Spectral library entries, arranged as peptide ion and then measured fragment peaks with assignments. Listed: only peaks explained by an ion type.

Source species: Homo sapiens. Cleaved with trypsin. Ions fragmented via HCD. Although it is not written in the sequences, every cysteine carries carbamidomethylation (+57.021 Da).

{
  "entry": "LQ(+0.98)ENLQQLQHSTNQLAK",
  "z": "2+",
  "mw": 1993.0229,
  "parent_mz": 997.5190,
  "productMz": [129.102, 243.134, 898.474, 761.415, 218.150, 599.304, 486.219, 215.139, 147.113, 1395.737, 1139.620, 1026.535, 372.177, 331.234, 571.308, 339.166, 244.093, 1378.700, 355.125, 373.134, 1267.677, 1009.505, 357.177, 242.150, 468.210, 573.338, 370.209, 1250.651, 201.124, 989.008, 442.266, 356.194, 226.082, 727.361, 1233.618, 200.139, 838.395, 485.237, 855.422, 1508.818, 1535.758],
  "intensity": [100, 93, 76, 53, 52, 49, 46, 43, 42, 41, 40, 34, 31, 30, 30, 30, 28, 25, 25, 25, 25, 24, 23, 22, 22, 22, 20, 20, 19, 18, 18, 17, 16, 16, 16, 15, 15, 14, 14, 14, 13],
  "ann": ["y1-H2O", "b2", "y8", "y7", "y2", "b5", "b4", "a2", "y1", "y12", "y10", "y9", "b3", "y3", "a5", "ENL-H2O internal", "EN internal", "y12-NH3", "Q(+0.98)EN-H2O internal", "Q(+0.98)EN internal", "y11", "y9-NH3", "ENL internal", "LQ internal", "b4-H2O", "y5", "LQQ internal", "y11-NH3", "y2-NH3", "p-NH3++", "y4-NH3", "NLQ internal", "EN-H2O internal", "b6", "b10", "y2-H2O", "b7-NH3", "ENLQ internal", "b7", "y13", "b13"]
}
Reliability: 98%

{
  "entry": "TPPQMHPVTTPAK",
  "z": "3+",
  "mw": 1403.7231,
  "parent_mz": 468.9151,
  "productMz": [171.113, 603.818, 713.418, 315.202, 226.118, 147.113, 129.102, 199.108, 130.086, 357.213, 494.219, 517.298, 435.566, 981.518, 110.071, 435.232, 169.133, 591.268, 357.159, 850.481, 616.367, 218.150, 269.106, 402.881, 416.252, 546.287, 546.779, 486.240, 198.124, 425.742, 399.225, 652.346, 454.212, 197.128, 832.462, 169.097, 297.192, 235.119, 690.338, 181.097, 555.289, 989.477, 241.112, 594.811, 491.261, 435.716],
  "intensity": [100, 65, 59, 54, 44, 34, 27, 27, 25, 22, 22, 21, 20, 19, 19, 18, 17, 17, 16, 13, 9, 9, 8, 8, 7, 7, 7, 7, 7, 7, 6, 6, 6, 6, 6, 5, 5, 5, 5, 4, 4, 4, 4, 4, 4, 3],
  "ann": ["a2", "y11++", "y7", "y3", "PQ internal", "y1", "y1-H2O", "b2", "y1-NH3", "y7++", "PQMH internal", "y5", "y12+++ isotope", "y9", "imm. H", "y12+++", "PV-CO internal", "PPQMH internal", "PQM internal", "y8", "y6", "y2", "MH internal", "y11+++", "y4", "y10-H2O++", "y10-NH3++", "b9-H2O++", "PQ-CO internal", "y8++", "y4-NH3", "y12++", "PPQM internal", "PV internal", "y8-H2O", "PA internal", "y3-H2O", "HP internal", "PQMHPV internal", "b2-H2O", "y10++", "b9", "MH-CO internal", "y11-H2O++", "y9++", "b8-H2O++"]
}
Reliability: 99%